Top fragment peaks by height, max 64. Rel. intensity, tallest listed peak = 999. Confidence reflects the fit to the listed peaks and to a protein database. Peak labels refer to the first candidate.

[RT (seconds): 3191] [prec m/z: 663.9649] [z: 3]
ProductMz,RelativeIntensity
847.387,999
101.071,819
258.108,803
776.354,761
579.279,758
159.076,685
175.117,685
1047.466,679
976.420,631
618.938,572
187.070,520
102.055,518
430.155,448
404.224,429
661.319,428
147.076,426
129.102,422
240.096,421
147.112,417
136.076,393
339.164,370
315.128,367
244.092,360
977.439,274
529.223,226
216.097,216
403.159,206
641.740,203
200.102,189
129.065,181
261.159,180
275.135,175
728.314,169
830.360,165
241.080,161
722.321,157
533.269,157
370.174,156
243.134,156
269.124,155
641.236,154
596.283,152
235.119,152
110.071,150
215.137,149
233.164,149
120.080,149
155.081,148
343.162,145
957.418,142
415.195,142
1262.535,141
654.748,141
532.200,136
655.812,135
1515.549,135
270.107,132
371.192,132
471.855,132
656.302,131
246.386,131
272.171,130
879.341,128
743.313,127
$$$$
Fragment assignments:
175.12 → y1 +R
404.22 → y3 +QT
533.27 → y4 +Q[Deamidated]
661.32 → y5 +Q
776.35 → y6 +D
847.39 → y7 +A
976.42 → y8 +E
1047.47 → y9 +A
187.07 → b2 +DA
315.13 → b3 +Q
430.16 → b4 +D
529.22 → b5 +V
728.31 → b7 +QA
830.36 → y7-NH3
415.20 → y7-H2O 2+
722.32 → y13-H2O 2+
159.08 → a2
343.16 → int QDV
101.07 → imm(Q)
102.06 → imm(E)
Putative peptide: DAQDVQASQAEADQQ[Deamidated]QTR [90%]; or DAQDVQASQAEADQ[Deamidated]QQTR [5%]
Same sequence; the site is what is uncertain.
Mods: deamidation on Q15 | Calculated monoisotopic mass: 1988.8672 Da | Precursor error: +2.9 ppm | Order taken from the database: D1-A2, Q6-A7, S8-Q9, Q16-T17

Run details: In terms of species, the sample is from Homo sapiens. Recorded for this sample: material: colorectal tissue, microdissected cells (FFPE); clinical group: adenoma. Proteins were proteolysed with trypsin. The experiment used HCD for fragmentation.